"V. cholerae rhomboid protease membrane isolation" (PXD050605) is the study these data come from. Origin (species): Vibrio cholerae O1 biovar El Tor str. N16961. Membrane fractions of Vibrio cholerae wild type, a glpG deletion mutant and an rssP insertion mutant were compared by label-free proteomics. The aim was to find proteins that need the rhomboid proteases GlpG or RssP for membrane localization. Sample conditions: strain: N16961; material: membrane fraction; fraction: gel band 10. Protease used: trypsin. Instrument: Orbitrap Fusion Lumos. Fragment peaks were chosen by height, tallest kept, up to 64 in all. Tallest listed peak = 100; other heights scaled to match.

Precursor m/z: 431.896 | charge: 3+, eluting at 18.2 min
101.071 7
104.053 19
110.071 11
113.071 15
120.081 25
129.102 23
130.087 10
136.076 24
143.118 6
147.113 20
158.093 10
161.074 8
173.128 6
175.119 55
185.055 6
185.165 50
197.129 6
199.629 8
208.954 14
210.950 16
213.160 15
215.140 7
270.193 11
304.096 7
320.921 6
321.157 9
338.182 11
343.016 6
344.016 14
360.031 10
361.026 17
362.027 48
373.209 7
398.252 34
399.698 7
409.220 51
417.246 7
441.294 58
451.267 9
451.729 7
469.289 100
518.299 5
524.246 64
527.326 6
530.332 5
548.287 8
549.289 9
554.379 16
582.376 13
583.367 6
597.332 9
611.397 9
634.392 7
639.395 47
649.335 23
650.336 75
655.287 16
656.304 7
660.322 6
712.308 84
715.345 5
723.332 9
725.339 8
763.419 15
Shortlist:
1. RLQALGMDAYR 99%
Mods: none | Formula: C55H92N18O16S | Intensity explained: 53% | Backbone bonds with an ion: 9 of 10 | Source protein: Penicillin-binding protein activator LpoA (lpoA, Q9KUE0) | Protein's organism: Vibrio cholerae | Neutral mass: 1292.666 Da
Explained peaks:
* 469.289 = b4
* 712.308 = y6
* 524.246 = y4
* 441.294 = a4
* 175.119 = y1
* 409.220 = y3
* 639.395 = b6
* 398.252 = b3
* 136.076 = immonium Y
* 104.053 = immonium M
* 655.287 = y5
* 554.379 = a5
* 582.376 = b5
* 338.182 = y2
* 270.193 = b2
* 158.093 = y1-NH3
* 611.397 = a6
* 321.157 = y2-NH3
* 199.629 = b3++
* 304.096 = internal-GMD
* 101.071 = immonium Q